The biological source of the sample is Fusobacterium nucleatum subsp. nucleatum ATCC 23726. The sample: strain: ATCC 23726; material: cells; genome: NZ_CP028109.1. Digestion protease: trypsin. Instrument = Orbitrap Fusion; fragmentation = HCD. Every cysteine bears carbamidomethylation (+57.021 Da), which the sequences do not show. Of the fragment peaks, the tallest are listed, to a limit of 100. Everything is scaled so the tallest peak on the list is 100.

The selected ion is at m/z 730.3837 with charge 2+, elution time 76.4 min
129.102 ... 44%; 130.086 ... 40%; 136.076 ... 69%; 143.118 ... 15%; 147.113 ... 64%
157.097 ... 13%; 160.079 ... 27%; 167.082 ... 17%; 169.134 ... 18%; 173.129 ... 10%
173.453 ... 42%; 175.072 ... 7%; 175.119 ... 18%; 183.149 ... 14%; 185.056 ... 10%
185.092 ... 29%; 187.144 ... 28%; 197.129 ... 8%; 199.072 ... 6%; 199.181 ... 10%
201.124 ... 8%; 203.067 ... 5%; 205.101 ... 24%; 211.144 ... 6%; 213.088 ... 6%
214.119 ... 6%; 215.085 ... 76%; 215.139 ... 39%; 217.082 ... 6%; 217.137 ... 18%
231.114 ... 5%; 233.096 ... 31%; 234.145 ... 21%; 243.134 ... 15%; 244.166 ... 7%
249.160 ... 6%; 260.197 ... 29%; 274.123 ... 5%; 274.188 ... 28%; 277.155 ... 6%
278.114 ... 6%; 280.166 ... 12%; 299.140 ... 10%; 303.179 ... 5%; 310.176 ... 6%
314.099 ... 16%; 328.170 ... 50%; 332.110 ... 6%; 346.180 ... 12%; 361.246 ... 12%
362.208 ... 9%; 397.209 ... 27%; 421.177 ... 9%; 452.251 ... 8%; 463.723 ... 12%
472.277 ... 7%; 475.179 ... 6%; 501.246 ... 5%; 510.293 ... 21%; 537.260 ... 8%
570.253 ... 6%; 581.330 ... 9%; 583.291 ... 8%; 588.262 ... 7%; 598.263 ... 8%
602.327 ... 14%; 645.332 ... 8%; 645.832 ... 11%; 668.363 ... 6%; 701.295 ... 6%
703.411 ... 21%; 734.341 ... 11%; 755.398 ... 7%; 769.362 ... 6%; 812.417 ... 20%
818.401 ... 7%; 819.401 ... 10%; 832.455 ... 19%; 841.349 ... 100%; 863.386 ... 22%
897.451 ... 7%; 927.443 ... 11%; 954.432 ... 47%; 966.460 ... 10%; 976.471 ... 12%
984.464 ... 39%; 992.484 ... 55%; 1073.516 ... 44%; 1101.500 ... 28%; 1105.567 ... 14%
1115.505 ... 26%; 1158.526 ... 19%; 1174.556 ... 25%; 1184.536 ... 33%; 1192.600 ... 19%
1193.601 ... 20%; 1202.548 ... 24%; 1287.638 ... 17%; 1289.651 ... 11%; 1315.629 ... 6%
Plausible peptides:
1. GIPSICESTQIVR - 0.90
PTMs: only the fixed ones
Formula: C61H106N18O21S
Precursor error: +1.9 ppm
Explained intensity: 13%
Bonds covered: 8 of 12
Measured neutral mass: 1458.753 Da
Order not fixed by the main ion series: G1-I2, S8-I11
Peak annotations:
175.12  y1
274.19  y2
703.41  y6
832.46  y7
992.48  y8
1105.57  y9
1192.60  y10
1289.65  y11
645.33  y11^2+
143.12  a2
645.83  y11^2+ isotope
1193.60  y10 isotope
Probable second peptide in the scan: MTLMGDGSSALYSK/2 at m/z 730.84, with y1 147.11, b2 233.10, y2 234.15, b3 346.18, y3 397.21, y4 510.29, y5 581.33, y6 668.36, y7 755.40, y8 812.42, y9 927.44, y10 984.46, y11 1115.51